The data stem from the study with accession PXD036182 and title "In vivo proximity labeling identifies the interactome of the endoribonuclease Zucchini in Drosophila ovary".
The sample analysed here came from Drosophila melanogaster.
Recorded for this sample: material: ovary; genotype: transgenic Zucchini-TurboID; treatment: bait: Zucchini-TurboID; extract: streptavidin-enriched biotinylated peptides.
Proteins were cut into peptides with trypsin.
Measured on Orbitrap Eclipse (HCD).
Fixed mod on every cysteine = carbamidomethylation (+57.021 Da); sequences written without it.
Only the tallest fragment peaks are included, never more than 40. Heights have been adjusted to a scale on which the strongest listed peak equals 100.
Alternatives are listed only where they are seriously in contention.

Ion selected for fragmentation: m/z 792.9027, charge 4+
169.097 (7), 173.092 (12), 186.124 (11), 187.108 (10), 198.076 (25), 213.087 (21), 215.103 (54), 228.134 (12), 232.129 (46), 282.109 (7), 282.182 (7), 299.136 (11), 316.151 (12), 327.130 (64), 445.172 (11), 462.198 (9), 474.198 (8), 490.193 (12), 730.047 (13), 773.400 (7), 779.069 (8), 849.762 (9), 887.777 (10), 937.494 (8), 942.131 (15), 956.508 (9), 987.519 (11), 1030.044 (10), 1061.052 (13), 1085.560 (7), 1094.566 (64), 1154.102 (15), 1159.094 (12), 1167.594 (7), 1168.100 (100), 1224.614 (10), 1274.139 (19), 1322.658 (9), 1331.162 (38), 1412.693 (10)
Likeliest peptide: VDTFTSVYKKLTGRDVTFEFPDNYLNV
How sure: highly likely
Modified residues: none | Theoretical neutral mass: 3167.5815 Da | Precursor mass error: +0.1 ppm | Matched intensity: 77% | Cleavages seen: 10 of 26 | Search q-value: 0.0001 | Organism: Drosophila melanogaster | Order not shown by the fragments: V1-D2, F4-T17, P21-D22, N26-V27
Annotated peaks:
ion	m/z
a2+	187.11
int. PD	213.09
b2+	215.10
int. LN	228.13
y2+	232.13
b3+	316.15
int. PDN	327.13
int. FPDN	474.20
int. PDNY	490.19
b19+++	730.05
b20+++	779.07
b22+++	849.76
b23+++	887.78
b24+++	942.13
b17++	956.51
b18++	1030.04
b19-H2O++	1085.56
b19++	1094.57
b20-H2O++	1159.09
b20++	1168.10
b22++	1274.14
b23-NH3++	1322.66
b23++	1331.16
b24++	1412.69